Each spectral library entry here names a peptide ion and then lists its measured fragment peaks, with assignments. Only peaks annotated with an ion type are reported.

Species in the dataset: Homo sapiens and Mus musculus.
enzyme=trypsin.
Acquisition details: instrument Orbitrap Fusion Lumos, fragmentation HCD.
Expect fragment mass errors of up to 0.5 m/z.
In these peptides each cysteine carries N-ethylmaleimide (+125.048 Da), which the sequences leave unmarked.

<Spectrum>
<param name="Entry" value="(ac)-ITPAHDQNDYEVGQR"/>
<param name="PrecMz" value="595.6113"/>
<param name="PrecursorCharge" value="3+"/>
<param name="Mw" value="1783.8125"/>
<mz>136.1 175.2 229.1 257.2 360.2 459.3 588.3 589.3 681.0 713.6 716.8 751.4 752.3 765.1 815.7 866.4 980.4 981.5 1091.5 1108.6 1109.5 1223.6 1224.5</mz>
<intensity>112 122 446 348 250 284 278 86 519 78 174 239 89 999 215 108 180 99 77 136 86 210 204</intensity>
<label>"Imm-Y" "y1" "a2" "b2" "y3" "y4" "y5" "y5 isotope" "y11++" "b12++" "y12++" "y6" "y6 isotope" "y13++" "y14++" "y7" "y8" "y8 isotope" "y9-NH3" "y9" "y9 isotope" "y10" "y10 isotope"</label>
</Spectrum>
Reliability: 0.85

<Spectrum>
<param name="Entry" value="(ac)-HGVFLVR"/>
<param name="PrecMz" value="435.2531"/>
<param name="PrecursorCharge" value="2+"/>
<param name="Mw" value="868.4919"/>
<mz>110.1 120.1 152.1 158.1 175.1 180.1 209.1 219.1 237.2 257.1 318.1 370.3 387.3 426.3 465.2 483.2 517.3 534.3 535.3 578.3 596.3 633.4 634.4 690.4 691.4</mz>
<intensity>142 246 758 49 301 88 53 249 149 92 101 45 52 999 77 81 42 337 93 83 82 347 152 660 189</intensity>
<label>"Imm-H" "Imm-F" "a1" "y1-NH3" "y1" "b1" "a2" "b2-H2O" "b2" "y2-NH3" "b3-H2O" "y3-NH3" "y3" "parent-H2O++" "b4-H2O" "b4" "y4-NH3" "y4" "y4 isotope" "b5-H2O" "b5" "y5" "y5 isotope" "y6" "y6 isotope"</label>
</Spectrum>
Reliability: 0.90